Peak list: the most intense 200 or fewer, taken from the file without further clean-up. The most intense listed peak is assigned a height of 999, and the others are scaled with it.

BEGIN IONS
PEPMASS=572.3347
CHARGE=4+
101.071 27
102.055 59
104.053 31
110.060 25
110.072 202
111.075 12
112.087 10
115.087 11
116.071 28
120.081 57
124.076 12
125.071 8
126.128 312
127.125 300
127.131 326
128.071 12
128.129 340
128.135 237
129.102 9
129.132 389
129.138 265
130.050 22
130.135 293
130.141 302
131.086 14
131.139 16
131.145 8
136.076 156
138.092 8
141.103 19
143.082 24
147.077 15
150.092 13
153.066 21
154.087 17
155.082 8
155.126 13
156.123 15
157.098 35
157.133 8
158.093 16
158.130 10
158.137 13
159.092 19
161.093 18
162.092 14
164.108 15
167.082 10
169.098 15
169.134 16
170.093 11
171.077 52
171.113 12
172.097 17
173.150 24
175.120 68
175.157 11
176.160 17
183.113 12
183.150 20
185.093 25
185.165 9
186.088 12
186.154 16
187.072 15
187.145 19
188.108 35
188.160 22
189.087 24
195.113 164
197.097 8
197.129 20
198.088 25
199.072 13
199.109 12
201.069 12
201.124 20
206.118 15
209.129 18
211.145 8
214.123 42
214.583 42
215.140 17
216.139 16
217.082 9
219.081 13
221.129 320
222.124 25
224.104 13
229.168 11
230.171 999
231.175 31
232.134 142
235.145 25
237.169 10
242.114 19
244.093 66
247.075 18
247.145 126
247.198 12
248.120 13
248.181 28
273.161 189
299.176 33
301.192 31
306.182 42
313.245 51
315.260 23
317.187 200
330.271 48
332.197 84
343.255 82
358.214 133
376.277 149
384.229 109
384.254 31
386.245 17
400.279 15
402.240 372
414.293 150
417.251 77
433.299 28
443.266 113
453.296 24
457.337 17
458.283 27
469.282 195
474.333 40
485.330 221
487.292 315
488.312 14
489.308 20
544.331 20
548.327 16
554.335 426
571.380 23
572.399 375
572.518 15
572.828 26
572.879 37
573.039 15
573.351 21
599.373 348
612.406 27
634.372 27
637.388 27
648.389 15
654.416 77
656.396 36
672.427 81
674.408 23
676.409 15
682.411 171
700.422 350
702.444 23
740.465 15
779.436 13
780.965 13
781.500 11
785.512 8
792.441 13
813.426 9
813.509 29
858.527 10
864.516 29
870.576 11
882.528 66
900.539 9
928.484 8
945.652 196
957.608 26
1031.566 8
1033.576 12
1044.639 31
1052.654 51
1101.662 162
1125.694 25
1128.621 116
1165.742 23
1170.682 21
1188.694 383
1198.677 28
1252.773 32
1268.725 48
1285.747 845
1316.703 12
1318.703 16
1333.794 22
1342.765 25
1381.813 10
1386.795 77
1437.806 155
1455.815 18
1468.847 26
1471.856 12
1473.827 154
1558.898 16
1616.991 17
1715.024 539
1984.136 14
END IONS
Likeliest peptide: [TMT6plex]-LAANTLSTPSGSSLQRPK[TMT6plex] (0.99)
Formula: C93[13C]8H174N26[15N]2O31; Explained intensity: 50%; Bonds covered: 15 of 17; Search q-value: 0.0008; Protein: Biorientation of chromosomes in cell division protein 1-like 1 (BOD1L1, Q8NFC6); Residues: 1089-1106; Precursor neutral mass: 2285.310 Da
Identified fragments: {"101.071": "immonium Q", "112.087": "immonium R-NH3", "126.128": "reporter ion", "127.125": "reporter ion", "127.131": "reporter ion", "128.129": "reporter ion", "128.135": "reporter ion", "129.132": "reporter ion", "129.138": "reporter ion", "130.135": "reporter ion", "130.141": "reporter ion", "131.139": "reporter ion", "131.145": "reporter ion", "224.104": "int PSG-H2O", "230.171": "intact tag", "231.175": "intact tag 13C", "237.169": "y2++", "242.114": "int PSG", "315.260": "a1+", "343.255": "b1+", "376.277": "y1+", "414.293": "b2+", "457.337": "a3+", "485.330": "b3+", "571.380": "a4+", "599.373": "b4+", "612.406": "y3-NH3+", "634.372": "y10-H2O++", "672.427": "a5+", "682.411": "b5-H2O+", "700.422": "b5+", "740.465": "y4-NH3+", "785.512": "a6+", "813.509": "b6+", "870.576": "y5+", "882.528": "b7-H2O+", "900.539": "b7+", "957.608": "y6+", "1044.639": "y7+", "1101.662": "y8+", "1170.682": "y9-H2O+", "1188.694": "y9+", "1268.725": "y10-NH3+", "1285.747": "y10+", "1386.795": "y11+", "1455.815": "y12-H2O+", "1473.827": "y12+"}

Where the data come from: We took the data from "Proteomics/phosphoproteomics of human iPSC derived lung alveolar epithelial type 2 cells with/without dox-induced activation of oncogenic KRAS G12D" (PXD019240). Sample origin: Homo sapiens. The sample: strain: iPSC line with NKX2-1 GFP and SFTPC tdTomato reporters; material: iPSC-derived alveolar epithelial type 2 cells; genotype: doxycycline-inducible KRAS G12D in AAVS1; extract: whole proteome; tmt mix: doxycycline vs vehicle. Proteins were subjected to digestion with trypsin. Instrument for these spectra: Q Exactive HF-X. Processing: isotope clusters collapsed and converted to charge 1; other peaks left as measured.